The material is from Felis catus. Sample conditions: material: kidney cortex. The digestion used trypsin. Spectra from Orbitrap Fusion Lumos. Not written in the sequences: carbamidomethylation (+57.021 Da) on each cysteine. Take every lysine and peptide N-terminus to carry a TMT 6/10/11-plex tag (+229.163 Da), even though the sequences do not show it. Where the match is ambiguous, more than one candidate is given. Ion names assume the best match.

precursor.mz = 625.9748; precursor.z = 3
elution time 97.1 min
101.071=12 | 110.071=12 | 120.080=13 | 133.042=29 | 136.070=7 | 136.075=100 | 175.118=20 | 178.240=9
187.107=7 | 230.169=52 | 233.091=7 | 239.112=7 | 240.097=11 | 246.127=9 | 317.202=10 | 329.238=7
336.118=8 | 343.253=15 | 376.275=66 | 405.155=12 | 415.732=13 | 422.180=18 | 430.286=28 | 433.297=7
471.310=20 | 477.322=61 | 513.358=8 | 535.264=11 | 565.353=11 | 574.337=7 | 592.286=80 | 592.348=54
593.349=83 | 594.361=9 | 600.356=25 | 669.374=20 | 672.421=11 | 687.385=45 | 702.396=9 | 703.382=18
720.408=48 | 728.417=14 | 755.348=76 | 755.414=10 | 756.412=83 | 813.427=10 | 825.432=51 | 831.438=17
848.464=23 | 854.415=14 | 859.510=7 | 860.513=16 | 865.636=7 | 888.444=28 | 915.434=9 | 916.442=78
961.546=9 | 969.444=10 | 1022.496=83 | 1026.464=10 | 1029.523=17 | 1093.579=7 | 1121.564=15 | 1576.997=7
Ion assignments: {"101.071": "imm(Q)", "133.042": "imm(C(cam))", "136.075": "imm(Y)", "175.118": "y1", "230.169": "tag ion", "336.118": "internal YGD", "343.253": "b1", "405.155": "y3-NH3", "422.180": "y3", "471.310": "b2", "535.264": "y4", "592.286": "y5", "600.356": "b3", "669.374": "b4-H2O", "687.385": "b4", "755.348": "y6", "854.415": "y7", "969.444": "y8", "1022.496": "b7", "1026.464": "y9", "1121.564": "b8"}
Call: IQESYGDVYGICSR (firm)
PTMs: only the fixed ones | Share of listed intensity explained: 42% | Cleavages seen: 12 of 13 | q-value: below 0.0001 | Source protein: Calcium-transporting ATPase (ATP2B1, A0ABI7X7K9) | Residues: 49-62 | Protein's organism: Felis catus | Order not shown by the fragments: C12-S13
Probable co-eluting peptide: SLYYCIQQDTK (3+, m/z 626.33): y1 376.275, b2 430.286, y2 477.322, y3 592.348, b3 593.349, y4 720.408, b4 756.412, y5 848.464, b5 916.442, y6 961.546, b6 1029.523